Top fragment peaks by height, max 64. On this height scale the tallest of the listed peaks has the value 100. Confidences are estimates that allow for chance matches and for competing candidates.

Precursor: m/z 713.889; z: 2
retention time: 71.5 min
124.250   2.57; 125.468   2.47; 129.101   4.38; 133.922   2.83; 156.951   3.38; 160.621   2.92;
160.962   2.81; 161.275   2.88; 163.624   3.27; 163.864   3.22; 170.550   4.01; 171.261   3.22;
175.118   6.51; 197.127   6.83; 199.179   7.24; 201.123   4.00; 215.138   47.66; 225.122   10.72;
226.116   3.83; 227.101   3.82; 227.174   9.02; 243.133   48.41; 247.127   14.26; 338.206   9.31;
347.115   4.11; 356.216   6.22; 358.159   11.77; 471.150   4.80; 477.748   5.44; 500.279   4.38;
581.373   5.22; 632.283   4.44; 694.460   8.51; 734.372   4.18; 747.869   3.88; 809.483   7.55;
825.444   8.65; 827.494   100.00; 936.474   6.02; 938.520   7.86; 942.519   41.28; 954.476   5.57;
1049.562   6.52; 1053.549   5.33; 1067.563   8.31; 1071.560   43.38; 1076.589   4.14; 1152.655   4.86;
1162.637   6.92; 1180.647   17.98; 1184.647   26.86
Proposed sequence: ELLEDPTRLLLD
Certainty: very high
Mods: none; Chemical formula: C63H107N15O22; Calculated monoisotopic mass: 1425.7715 Da; Intensity explained: 81%; Bond coverage: 7 of 11; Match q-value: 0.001; Neutral mass: 1425.763 Da
What each peak is: 247.127: y2 +LD; 827.494: y7; 942.519: y8 +D; 1071.560: y9 +E; 1184.647: y10 +L; 243.133: b2 +EL; 356.216: b3 +L; 954.476: b8; 477.748: b8(2+); 1067.563: b9 +L; 1180.647: b10 +L; 809.483: y7-H2O; 1053.549: y9-H2O; 225.122: b2-H2O; 338.206: b3-H2O; 936.474: b8-H2O; 1049.562: b9-H2O; 1162.637: b10-H2O; 215.138: a2; 1152.655: a10; 199.179: int(LL-CO); 227.174: int(LL); 358.159: int(LED); 581.373: int(PTRLL); 694.460: int(PTRLLL)

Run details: Proteolysis: trypsin. Data were collected with HCD fragmentation on Orbitrap Fusion Lumos.